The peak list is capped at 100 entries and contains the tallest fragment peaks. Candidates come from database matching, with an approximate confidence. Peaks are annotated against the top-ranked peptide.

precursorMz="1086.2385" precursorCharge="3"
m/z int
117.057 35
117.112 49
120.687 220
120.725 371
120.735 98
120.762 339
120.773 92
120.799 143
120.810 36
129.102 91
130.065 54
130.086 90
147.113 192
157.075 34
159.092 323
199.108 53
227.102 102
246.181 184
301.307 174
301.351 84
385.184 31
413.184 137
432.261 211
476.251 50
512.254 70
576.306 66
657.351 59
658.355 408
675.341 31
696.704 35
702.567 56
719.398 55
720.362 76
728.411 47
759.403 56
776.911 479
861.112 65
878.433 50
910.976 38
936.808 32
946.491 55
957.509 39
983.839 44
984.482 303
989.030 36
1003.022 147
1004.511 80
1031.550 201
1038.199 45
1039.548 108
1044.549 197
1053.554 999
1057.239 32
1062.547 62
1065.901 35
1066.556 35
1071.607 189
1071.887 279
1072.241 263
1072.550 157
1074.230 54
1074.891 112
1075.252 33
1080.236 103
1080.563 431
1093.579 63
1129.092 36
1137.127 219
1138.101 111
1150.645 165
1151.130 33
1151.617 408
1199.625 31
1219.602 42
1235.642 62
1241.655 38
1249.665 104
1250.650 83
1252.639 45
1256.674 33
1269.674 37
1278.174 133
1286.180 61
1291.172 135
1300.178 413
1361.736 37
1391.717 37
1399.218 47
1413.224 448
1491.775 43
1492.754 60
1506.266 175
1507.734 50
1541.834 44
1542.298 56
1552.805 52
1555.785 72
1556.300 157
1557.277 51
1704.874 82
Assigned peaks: 147.113 [y1+], 246.181 [y2+], 432.261 [y3+], 658.355 [y5+], 759.403 [y6+], 957.509 [y8+], 1151.617 [y10+], 576.306 [y10++], 1252.639 [y11+], 1704.874 [y16+], 1080.563 [y20++], 1137.127 [y21++], 984.482 [b9+], 719.398 [b13++], 1552.805 [b14+], 776.911 [b14++], 910.976 [b17++], 946.491 [b18++], 1003.022 [b19++], 1053.554 [b20++], 1249.665 [b24++], 1300.178 [b25++], 1413.224 [b27++], 1506.266 [b28++], 1555.785 [b29++], 129.102 [y1-H2O+], 130.086 [y1-NH3+], 1235.642 [y11-NH3+], 1044.549 [b20-H2O++], 1093.579 [b21-NH3++], 1291.172 [b25-H2O++], 1080.236 [p-H2O+++], 199.108 [internal TP], 227.102 [internal PE], 413.184 [internal PEW], 159.092 [imm(W)], 1556.300 [b29++ 13C]
Proposed peptides:
1. GLTNQRAQDILARDGPNALTPPPTTPEWVK (fairly high, 90%)
PTMs: none; Elemental formula: C143H230N42O45; Calculated mass: 3255.7000 Da; Mass error: -1.9 ppm; Intensity explained: 57%; Cleavages seen: 14 of 29; Source protein: Sodium/potassium-transporting ATPase subunit alpha-2 (Atp1a2, Q6PIE5); Taxon: Mus musculus; Precursor neutral mass: 3255.694 Da; Residues the ladder does not order: G1-D9, L11-R13, G15-N17, P23-T24, P26-E27

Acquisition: organism=Mus musculus. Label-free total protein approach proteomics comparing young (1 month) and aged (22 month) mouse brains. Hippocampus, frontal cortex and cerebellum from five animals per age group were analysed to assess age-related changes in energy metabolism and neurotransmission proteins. Enzyme used for proteolysis: trypsin. The fragmentation method was HCD, and the measurements were made on Q Exactive HF.